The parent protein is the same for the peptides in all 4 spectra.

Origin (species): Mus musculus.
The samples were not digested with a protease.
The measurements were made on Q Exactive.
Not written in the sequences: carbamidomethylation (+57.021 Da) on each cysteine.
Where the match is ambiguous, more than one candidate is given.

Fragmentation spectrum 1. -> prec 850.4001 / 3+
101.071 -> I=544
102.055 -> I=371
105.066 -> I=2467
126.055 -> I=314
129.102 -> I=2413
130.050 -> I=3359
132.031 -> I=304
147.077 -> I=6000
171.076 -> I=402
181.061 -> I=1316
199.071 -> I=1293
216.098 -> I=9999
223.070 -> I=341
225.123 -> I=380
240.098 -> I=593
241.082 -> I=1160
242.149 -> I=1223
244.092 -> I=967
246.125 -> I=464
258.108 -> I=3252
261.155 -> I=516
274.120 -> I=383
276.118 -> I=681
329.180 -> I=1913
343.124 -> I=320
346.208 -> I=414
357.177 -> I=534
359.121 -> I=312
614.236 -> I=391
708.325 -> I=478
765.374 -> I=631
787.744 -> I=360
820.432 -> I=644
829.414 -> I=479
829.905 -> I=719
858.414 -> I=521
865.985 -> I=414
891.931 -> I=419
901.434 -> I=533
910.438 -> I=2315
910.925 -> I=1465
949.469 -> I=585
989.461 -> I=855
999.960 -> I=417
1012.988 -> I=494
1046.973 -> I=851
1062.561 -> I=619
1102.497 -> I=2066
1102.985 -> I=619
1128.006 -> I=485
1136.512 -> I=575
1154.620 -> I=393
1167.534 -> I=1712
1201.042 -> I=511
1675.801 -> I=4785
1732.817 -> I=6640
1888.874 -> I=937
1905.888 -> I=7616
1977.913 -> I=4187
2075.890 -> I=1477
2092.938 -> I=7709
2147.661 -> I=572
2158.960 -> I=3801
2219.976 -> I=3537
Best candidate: SQLQDASSGPGTNEDLEQRQFNK [secure, 99%]
Marked peaks:
101.071 -> I=544 immonium Q
102.055 -> I=371 immonium E
105.066 -> I=2467 unknown
126.055 -> I=314 unknown
129.102 -> I=2413 y1-H2O
130.050 -> I=3359 unknown
132.031 -> I=304 unknown
147.077 -> I=6000 unknown
171.076 -> I=402 unknown
181.061 -> I=1316 unknown
199.071 -> I=1293 b2-NH3
216.098 -> I=9999 b2
223.070 -> I=341 unknown
225.123 -> I=380 unknown
240.098 -> I=593 int EQ-H2O
241.082 -> I=1160 unknown
242.149 -> I=1223 int QL
244.092 -> I=967 int QD
246.125 -> I=464 unknown
258.108 -> I=3252 int EQ
261.155 -> I=516 y2
274.120 -> I=383 unknown
276.118 -> I=681 unknown
329.180 -> I=1913 b3
343.124 -> I=320 unknown
346.208 -> I=414 unknown
357.177 -> I=534 int LQD
359.121 -> I=312 unknown
614.236 -> I=391 int PGTNED
708.325 -> I=478 unknown
765.374 -> I=631 unknown
787.744 -> I=360 unknown
820.432 -> I=644 y6
829.414 -> I=479 unknown
829.905 -> I=719 unknown
858.414 -> I=521 y15-NH3++
865.985 -> I=414 unknown
891.931 -> I=419 unknown
901.434 -> I=533 y16-H2O++
910.438 -> I=2315 y16++
910.925 -> I=1465 unknown
949.469 -> I=585 y7
989.461 -> I=855 y18++
999.960 -> I=417 unknown
1012.988 -> I=494 unknown
1046.973 -> I=851 y19++
1062.561 -> I=619 y8
1102.497 -> I=2066 y20-NH3++
1102.985 -> I=619 unknown
1128.006 -> I=485 unknown
1136.512 -> I=575 b21-NH3++
1154.620 -> I=393 unknown
1167.534 -> I=1712 y21++
1201.042 -> I=511 unknown
1675.801 -> I=4785 y14
1732.817 -> I=6640 y15
1888.874 -> I=937 y17-H2O
1905.888 -> I=7616 unknown
1977.913 -> I=4187 y18
2075.890 -> I=1477 y19-NH3
2092.938 -> I=7709 y19
2147.661 -> I=572 unknown
2158.960 -> I=3801 unknown
2219.976 -> I=3537 unknown

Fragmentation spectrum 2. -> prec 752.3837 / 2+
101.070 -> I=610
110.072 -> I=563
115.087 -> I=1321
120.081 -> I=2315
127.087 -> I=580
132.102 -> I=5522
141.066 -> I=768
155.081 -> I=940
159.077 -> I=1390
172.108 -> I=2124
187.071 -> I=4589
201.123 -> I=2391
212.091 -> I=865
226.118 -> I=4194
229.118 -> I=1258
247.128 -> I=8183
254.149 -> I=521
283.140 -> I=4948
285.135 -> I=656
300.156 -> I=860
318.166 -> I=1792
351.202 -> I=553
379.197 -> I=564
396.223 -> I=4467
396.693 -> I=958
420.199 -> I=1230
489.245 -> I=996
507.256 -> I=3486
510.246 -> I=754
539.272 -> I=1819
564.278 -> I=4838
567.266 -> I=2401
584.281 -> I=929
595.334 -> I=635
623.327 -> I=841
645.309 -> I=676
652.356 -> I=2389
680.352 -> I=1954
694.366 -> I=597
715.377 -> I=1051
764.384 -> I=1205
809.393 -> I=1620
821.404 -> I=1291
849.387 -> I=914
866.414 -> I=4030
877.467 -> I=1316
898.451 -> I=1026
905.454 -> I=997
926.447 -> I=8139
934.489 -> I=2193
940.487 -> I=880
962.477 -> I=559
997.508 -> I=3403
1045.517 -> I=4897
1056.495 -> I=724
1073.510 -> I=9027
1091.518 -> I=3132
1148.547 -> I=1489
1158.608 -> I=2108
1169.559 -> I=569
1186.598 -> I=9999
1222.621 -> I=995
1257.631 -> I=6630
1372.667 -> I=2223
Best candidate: [-17.0265]-QLGPQGPQHFIADL [secure, 99%]
Marked peaks:
101.070 -> I=610 immonium Q
110.072 -> I=563 immonium H
115.087 -> I=1321 unknown
120.081 -> I=2315 immonium F
127.087 -> I=580 int GP-CO
132.102 -> I=5522 y1
141.066 -> I=768 unknown
155.081 -> I=940 int GP
159.077 -> I=1390 int AD-CO
172.108 -> I=2124 unknown
187.071 -> I=4589 int AD
201.123 -> I=2391 unknown
212.091 -> I=865 unknown
226.118 -> I=4194 int PQ
229.118 -> I=1258 y2-H2O
247.128 -> I=8183 y2
254.149 -> I=521 a3
283.140 -> I=4948 int GPQ
285.135 -> I=656 int HF
300.156 -> I=860 y3-H2O
318.166 -> I=1792 y3
351.202 -> I=553 a4
379.197 -> I=564 b4
396.223 -> I=4467 int LGPQ
396.693 -> I=958 unknown
420.199 -> I=1230 int GPQH
489.245 -> I=996 b5-H2O
507.256 -> I=3486 b5
510.246 -> I=754 int PQHF
539.272 -> I=1819 unknown
564.278 -> I=4838 b6
567.266 -> I=2401 unknown
584.281 -> I=929 unknown
595.334 -> I=635 unknown
623.327 -> I=841 int PQHFI
645.309 -> I=676 int PQGPQH
652.356 -> I=2389 unknown
680.352 -> I=1954 unknown
694.366 -> I=597 int PQHFIA
715.377 -> I=1051 y6
764.384 -> I=1205 unknown
809.393 -> I=1620 unknown
821.404 -> I=1291 unknown
849.387 -> I=914 unknown
866.414 -> I=4030 unknown
877.467 -> I=1316 unknown
898.451 -> I=1026 a9
905.454 -> I=997 unknown
926.447 -> I=8139 b9
934.489 -> I=2193 unknown
940.487 -> I=880 y8
962.477 -> I=559 unknown
997.508 -> I=3403 y9
1045.517 -> I=4897 a10
1056.495 -> I=724 b10-NH3
1073.510 -> I=9027 b10
1091.518 -> I=3132 unknown
1148.547 -> I=1489 unknown
1158.608 -> I=2108 a11
1169.559 -> I=569 unknown
1186.598 -> I=9999 b11
1222.621 -> I=995 y11
1257.631 -> I=6630 b12
1372.667 -> I=2223 b13

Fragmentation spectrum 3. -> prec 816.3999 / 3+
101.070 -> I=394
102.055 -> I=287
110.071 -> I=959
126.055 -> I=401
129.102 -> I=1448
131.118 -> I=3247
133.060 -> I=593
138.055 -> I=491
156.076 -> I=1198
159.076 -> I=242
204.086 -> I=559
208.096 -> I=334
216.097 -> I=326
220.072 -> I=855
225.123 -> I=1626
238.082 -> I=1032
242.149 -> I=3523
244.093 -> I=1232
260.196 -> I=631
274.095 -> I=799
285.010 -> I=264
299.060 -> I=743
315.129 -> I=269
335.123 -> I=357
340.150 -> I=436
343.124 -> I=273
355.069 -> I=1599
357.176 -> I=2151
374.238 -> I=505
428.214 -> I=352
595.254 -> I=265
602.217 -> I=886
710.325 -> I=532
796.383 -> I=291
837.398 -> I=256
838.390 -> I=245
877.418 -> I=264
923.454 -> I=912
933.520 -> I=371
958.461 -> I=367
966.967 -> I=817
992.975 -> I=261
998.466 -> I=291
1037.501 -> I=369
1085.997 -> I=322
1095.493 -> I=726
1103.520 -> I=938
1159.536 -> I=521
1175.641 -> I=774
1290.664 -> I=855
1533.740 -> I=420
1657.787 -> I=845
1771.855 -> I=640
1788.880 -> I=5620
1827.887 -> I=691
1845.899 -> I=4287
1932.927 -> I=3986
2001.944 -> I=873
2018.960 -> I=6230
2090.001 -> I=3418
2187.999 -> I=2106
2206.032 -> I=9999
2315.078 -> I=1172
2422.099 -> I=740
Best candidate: LQDASSGPGTNEDLEQRQFNKL [secure, 99%]
Marked peaks:
101.070 -> I=394 immonium Q
102.055 -> I=287 immonium E
110.071 -> I=959 unknown
126.055 -> I=401 unknown
129.102 -> I=1448 unknown
131.118 -> I=3247 unknown
133.060 -> I=593 unknown
138.055 -> I=491 unknown
156.076 -> I=1198 unknown
159.076 -> I=242 int AS
204.086 -> I=559 unknown
208.096 -> I=334 unknown
216.097 -> I=326 int TN
220.072 -> I=855 unknown
225.123 -> I=1626 b2-NH3
238.082 -> I=1032 unknown
242.149 -> I=3523 b2
244.093 -> I=1232 int QD
260.196 -> I=631 y2
274.095 -> I=799 unknown
285.010 -> I=264 unknown
299.060 -> I=743 unknown
315.129 -> I=269 int QDA
335.123 -> I=357 unknown
340.150 -> I=436 b3-NH3
343.124 -> I=273 unknown
355.069 -> I=1599 unknown
357.176 -> I=2151 b3
374.238 -> I=505 y3
428.214 -> I=352 b4
595.254 -> I=265 unknown
602.217 -> I=886 unknown
710.325 -> I=532 unknown
796.383 -> I=291 unknown
837.398 -> I=256 unknown
838.390 -> I=245 unknown
877.418 -> I=264 unknown
923.454 -> I=912 y16++
933.520 -> I=371 y7
958.461 -> I=367 y17-NH3++
966.967 -> I=817 y17++
992.975 -> I=261 unknown
998.466 -> I=291 unknown
1037.501 -> I=369 y19-NH3++
1085.997 -> I=322 unknown
1095.493 -> I=726 unknown
1103.520 -> I=938 y20++
1159.536 -> I=521 unknown
1175.641 -> I=774 y9
1290.664 -> I=855 y10
1533.740 -> I=420 y12
1657.787 -> I=845 unknown
1771.855 -> I=640 y15-NH3
1788.880 -> I=5620 y15
1827.887 -> I=691 y16-H2O
1845.899 -> I=4287 y16
1932.927 -> I=3986 y17
2001.944 -> I=873 y18-H2O
2018.960 -> I=6230 unknown
2090.001 -> I=3418 unknown
2187.999 -> I=2106 b20
2206.032 -> I=9999 y20
2315.078 -> I=1172 unknown
2422.099 -> I=740 unknown

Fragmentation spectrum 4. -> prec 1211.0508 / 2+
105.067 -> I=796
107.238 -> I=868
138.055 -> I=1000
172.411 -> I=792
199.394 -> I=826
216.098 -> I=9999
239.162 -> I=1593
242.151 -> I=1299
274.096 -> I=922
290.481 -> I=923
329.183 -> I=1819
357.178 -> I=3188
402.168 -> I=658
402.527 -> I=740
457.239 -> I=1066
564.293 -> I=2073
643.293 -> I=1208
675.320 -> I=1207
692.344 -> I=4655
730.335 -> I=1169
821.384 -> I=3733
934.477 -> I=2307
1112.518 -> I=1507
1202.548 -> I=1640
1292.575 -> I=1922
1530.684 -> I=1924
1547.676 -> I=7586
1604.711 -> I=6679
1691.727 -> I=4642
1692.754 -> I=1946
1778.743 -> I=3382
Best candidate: SQLQDASSGPGTNEDLEQRQFN [secure, 99%]
Marked peaks:
105.067 -> I=796 unknown
107.238 -> I=868 unknown
138.055 -> I=1000 unknown
172.411 -> I=792 unknown
199.394 -> I=826 unknown
216.098 -> I=9999 b2
239.162 -> I=1593 unknown
242.151 -> I=1299 int QL
274.096 -> I=922 unknown
290.481 -> I=923 unknown
329.183 -> I=1819 b3
357.178 -> I=3188 int LQD
402.168 -> I=658 unknown
402.527 -> I=740 unknown
457.239 -> I=1066 b4
564.293 -> I=2073 y4
643.293 -> I=1208 b6
675.320 -> I=1207 y5-NH3
692.344 -> I=4655 y5
730.335 -> I=1169 b7
821.384 -> I=3733 y6
934.477 -> I=2307 y7
1112.518 -> I=1507 unknown
1202.548 -> I=1640 prec-NH3++
1292.575 -> I=1922 y10
1530.684 -> I=1924 y13-NH3
1547.676 -> I=7586 unknown
1604.711 -> I=6679 y14
1691.727 -> I=4642 unknown
1692.754 -> I=1946 unknown
1778.743 -> I=3382 unknown

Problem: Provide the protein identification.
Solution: Gastrin (Gast, P48757).

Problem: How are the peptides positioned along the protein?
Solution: SQLQDASSGPGTNEDLEQRQFN (27-48), SQLQDASSGPGTNEDLEQRQFNK (27-49), LQDASSGPGTNEDLEQRQFNKL (29-50), QLGPQGPQHFIADL (59-72).

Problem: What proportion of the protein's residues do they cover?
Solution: Of 101 residues, they cover 38 (38%).